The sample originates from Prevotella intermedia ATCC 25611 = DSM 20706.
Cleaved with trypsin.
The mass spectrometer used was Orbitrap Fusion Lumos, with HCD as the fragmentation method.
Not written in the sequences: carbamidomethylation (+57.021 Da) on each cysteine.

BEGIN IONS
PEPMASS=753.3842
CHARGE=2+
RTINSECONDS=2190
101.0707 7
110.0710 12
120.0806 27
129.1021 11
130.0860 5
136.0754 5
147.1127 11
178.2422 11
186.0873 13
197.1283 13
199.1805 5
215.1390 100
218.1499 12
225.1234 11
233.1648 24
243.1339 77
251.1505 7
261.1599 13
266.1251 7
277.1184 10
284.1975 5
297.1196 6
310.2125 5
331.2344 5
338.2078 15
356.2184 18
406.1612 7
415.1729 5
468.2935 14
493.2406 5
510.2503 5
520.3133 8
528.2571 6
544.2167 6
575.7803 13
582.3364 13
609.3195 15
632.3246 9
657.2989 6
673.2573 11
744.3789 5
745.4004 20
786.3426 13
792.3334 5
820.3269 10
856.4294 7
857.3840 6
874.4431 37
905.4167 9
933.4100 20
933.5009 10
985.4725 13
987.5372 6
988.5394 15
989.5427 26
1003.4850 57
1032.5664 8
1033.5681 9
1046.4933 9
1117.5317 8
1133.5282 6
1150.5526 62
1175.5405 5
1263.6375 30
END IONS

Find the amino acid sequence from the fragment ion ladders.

From precursor m/z 753.3842 and charge 2+, the neutral mass comes to 1504.754 Da.

From the C-terminus, the y series, with water plus one proton (19.018) as its origin:
y1 147.1127: +128.0949 = K
y2 218.1499: +71.0372 = A
y3 331.2344: +113.0845 = L/I
y4 468.2935: +137.0591 = H
y5 582.3364: +114.0429 = N
y6 745.4004: +163.0640 = Y
y7 874.4431: +129.0427 = E
y8 1003.4850: +129.0419 = E
y9 1150.5526: +147.0676 = F
y10 1263.6375: +113.0849 = L/I
What remains between the final y ion and the whole peptide (MH+)? 242.12 = perhaps E + L/I, or K + N (order unknown)

b ladder (N-terminus first), start = proton (1.007):
b2 243.1339: +242.1266 = perhaps E + L/I, or K + N (order unknown)
b3 356.2184: +113.0845 = L/I
b5 632.3246: +276.1062 = perhaps E + F (order unknown)
b? 1175.5405: +543.2159 = an open gap
Difference between MH+ less water and the last b ion: 312.21 = maybe R + R

Result: (242.1266 Da)LFEEYNHLAK, incomplete where a mass is shown. Each L may be isoleucine.

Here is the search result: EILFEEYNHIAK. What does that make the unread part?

242.1266 Da is EI, whose residues add up to 242.127.
The peptide's calculated mass is 1504.756 Da.

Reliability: 99%
Interpreted peaks: 147.1127 y1, 218.1499 y2, 331.2344 y3, 468.2935 y4, 582.3364 y5, 745.4004 y6, 874.4431 y7, 1003.4850 y8, 1150.5526 y9, 575.7803 y9²⁺, 1263.6375 y10, 243.1339 b2, 356.2184 b3, 632.3246 b5, 1175.5405 b9, 129.1021 y1-H2O, 130.0860 y1-NH3, 856.4294 y7-H2O, 985.4725 y8-H2O, 493.2406 y8-H2O²⁺, 1133.5282 y9-NH3, 225.1234 b2-H2O, 338.2078 b3-H2O, 215.1390 a2, 744.3789 p-H2O²⁺, 233.1648 internal LF-CO, 251.1505 internal HI, 261.1599 internal LF, 277.1184 internal FE, 406.1612 internal FEE, 415.1729 internal YNH, 528.2571 internal YNHI, 544.2167 internal EYNH, 110.0710 imm H, 120.0806 imm F, 136.0754 imm Y